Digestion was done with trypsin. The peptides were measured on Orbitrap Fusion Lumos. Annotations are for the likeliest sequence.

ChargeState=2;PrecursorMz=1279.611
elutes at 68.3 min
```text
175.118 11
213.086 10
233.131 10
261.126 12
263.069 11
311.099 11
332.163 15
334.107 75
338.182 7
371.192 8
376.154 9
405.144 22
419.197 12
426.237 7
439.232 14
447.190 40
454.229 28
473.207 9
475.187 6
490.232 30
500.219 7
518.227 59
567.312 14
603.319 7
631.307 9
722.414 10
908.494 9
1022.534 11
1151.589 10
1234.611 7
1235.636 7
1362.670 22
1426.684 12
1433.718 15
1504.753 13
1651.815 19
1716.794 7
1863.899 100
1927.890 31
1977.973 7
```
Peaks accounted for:
mz,ion
175.118,y1+ +R
338.182,y2+ +Y
439.232,y3+ +T
722.414,y6+ +GLI
908.494,y7+ +W
1022.534,y8+ +N
1151.589,y9+ +E
1426.684,y12+ +GAM[+15.9949]
1927.890,y17+
334.107,b3+ +ADM[+15.9949]
447.190,b4+ +I
518.227,b5+ +A
631.307,b6+ +I
1362.670,y12-CH4SO+
1433.718,y13-CH4SO+
1504.753,y14-CH4SO+
1651.815,y15-CH4SO+
1863.899,y17-CH4SO+
454.229,b5-CH4SO+
500.219,b5-H2O+
567.312,b6-CH4SO+
419.197,a4+
490.232,a5+
603.319,a6+
213.086,int. PD
233.131,int. M[+15.9949]I-CO
261.126,int. M[+15.9949]I
263.069,int. DM[+15.9949]
332.163,int. M[+15.9949]IA
376.154,int. DM[+15.9949]I
405.144,int. GAM[+15.9949]E
Peptide call: ADM[+15.9949]IAIPDFAAGAM[+15.9949]ENWGLITYR [99%]
Matched intensity: 90% | Bond coverage: 12 of 22 | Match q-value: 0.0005 | Neutral mass: 2557.207 Da